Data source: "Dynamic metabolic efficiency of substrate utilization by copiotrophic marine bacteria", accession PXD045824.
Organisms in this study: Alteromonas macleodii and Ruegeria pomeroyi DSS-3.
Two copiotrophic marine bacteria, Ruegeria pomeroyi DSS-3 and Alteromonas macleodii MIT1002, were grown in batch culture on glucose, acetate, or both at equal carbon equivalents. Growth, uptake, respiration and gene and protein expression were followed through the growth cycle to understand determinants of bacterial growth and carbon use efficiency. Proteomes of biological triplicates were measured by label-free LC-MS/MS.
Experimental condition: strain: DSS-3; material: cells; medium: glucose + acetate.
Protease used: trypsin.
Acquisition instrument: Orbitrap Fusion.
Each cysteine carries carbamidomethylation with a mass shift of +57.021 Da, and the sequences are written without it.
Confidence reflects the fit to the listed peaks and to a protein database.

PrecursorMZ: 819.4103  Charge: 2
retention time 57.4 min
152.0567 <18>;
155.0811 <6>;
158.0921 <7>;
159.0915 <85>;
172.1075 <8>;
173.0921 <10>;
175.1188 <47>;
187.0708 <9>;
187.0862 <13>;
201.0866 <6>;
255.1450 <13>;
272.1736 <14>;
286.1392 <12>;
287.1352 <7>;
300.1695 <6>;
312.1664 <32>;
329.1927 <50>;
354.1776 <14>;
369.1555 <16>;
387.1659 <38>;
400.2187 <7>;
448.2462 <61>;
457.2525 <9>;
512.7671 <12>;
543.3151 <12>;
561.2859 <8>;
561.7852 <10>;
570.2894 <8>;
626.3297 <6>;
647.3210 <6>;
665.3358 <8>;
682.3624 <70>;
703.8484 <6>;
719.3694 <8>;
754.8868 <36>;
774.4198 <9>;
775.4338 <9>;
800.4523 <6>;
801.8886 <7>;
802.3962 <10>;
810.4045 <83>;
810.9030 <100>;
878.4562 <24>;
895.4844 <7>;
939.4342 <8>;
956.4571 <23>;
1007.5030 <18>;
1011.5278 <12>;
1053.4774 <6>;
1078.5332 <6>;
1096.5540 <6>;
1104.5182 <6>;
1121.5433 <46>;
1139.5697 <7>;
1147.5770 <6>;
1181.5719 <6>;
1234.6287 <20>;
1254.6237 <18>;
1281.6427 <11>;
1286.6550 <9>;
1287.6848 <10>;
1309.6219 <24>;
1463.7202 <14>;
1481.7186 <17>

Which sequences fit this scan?
EAWLNEGRPQQPGR, probability 99%

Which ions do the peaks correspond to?
175.12  y1
329.19  y3
457.25  y4
682.36  y6
895.48  y8
448.25  y8++
512.77  y9++
626.33  y11++
719.37  y12++
754.89  y13++
201.09  b2
387.17  b3
956.46  b8
1181.57  b10
1309.62  b11
703.85  b12++
158.09  y1-NH3
312.17  y3-NH3
665.34  y6-NH3
878.46  y8-NH3
1007.50  y9-NH3
1121.54  y10-NH3
1234.63  y11-NH3
369.16  b3-H2O
939.43  b8-NH3
173.09  a2
810.40  precursor-H2O++
810.90  precursor-NH3++
155.08  internal PG
187.07  internal EG
272.17  internal WL-CO
300.17  internal WL
354.18  internal PQQ
159.09  W immonium

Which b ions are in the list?
b2, b3, b8, b10, b11 and b12.

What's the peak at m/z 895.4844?
The peak at m/z 895.4844 comes from y8, that is, the last 8 residues (GRPQQPGR), charge 1+.